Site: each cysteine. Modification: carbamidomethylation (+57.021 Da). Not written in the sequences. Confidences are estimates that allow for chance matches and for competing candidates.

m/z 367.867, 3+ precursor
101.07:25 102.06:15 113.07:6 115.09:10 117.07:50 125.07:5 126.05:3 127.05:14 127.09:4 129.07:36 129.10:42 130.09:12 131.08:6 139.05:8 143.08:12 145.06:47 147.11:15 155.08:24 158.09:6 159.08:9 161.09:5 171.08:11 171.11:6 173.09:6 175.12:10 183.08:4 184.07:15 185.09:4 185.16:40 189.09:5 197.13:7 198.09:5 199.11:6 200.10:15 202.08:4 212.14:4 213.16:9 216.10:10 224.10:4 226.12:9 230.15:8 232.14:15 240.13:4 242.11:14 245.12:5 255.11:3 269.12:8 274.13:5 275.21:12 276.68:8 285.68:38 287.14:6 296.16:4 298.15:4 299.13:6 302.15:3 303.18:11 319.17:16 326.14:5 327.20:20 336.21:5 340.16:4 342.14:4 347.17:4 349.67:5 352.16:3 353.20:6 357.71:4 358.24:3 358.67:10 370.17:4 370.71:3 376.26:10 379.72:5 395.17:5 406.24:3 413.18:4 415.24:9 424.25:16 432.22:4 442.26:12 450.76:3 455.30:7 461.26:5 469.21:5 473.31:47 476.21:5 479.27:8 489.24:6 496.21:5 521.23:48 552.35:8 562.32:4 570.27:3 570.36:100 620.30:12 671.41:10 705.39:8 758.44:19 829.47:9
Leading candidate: GSGAASTPPTKK, probability 99%
Modified residues: none; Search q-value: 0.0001; Observed mass: 1100.579 Da; Residues whose order the peaks leave open: G1-S2
Peak assignments: 101.07 = int. GA-CO | 115.09 = int. AA-CO | 117.07 = a2 | 127.05 = b2-H2O | 129.07 = int. GA | 129.10 = y1-H2O | 130.09 = y1-NH3 | 131.08 = int. AS-CO | 143.08 = int. AA | 145.06 = b2 | 147.11 = y1 | 159.08 = int. AS | 161.09 = int. ST-CO | 171.08 = int. ST-H2O | 171.11 = int. TP-CO | 184.07 = b3-H2O | 189.09 = int. ST | 198.09 = int. SGA-H2O | 199.11 = int. TP | 200.10 = int. GAA | 202.08 = b3 | 212.14 = int. TK-H2O | 216.10 = int. SGA | 230.15 = int. TK | 255.11 = b4-H2O | 275.21 = y2 | 276.68 = y5-H2O 2+ | 285.68 = y5 2+ | 287.14 = int. SGAA | 296.16 = int. TPP | 326.14 = b5-H2O | 327.20 = y6-H2O 2+ | 336.21 = y6 2+ | 358.24 = y3-H2O | 370.71 = y7-H2O 2+ | 376.26 = y3 | 379.72 = y7 2+ | 406.24 = y8-H2O 2+ | 413.18 = b6-H2O | 415.24 = y8 2+ | 424.25 = int. PPTK | 450.76 = y9 2+ | 455.30 = y4-H2O | 473.31 = y4 | 479.27 = y10 2+ | 552.35 = y5-H2O | 570.36 = y5 | 671.41 = y6 | 758.44 = y7 | 829.47 = y8

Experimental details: Source species: Marchantia polymorpha. Conditions of this sample: run type: fraction series; material: thallus with rhizoids; pooled conditions: Tak-1, Tak-2, Mpfer-1, Mpmri-1; extract: strong cation exchange fractionation; fraction: SCX fraction 5. Enzymatic digestion was performed using trypsin. The mass spectrometer used was Q Exactive Plus, with HCD as the fragmentation method.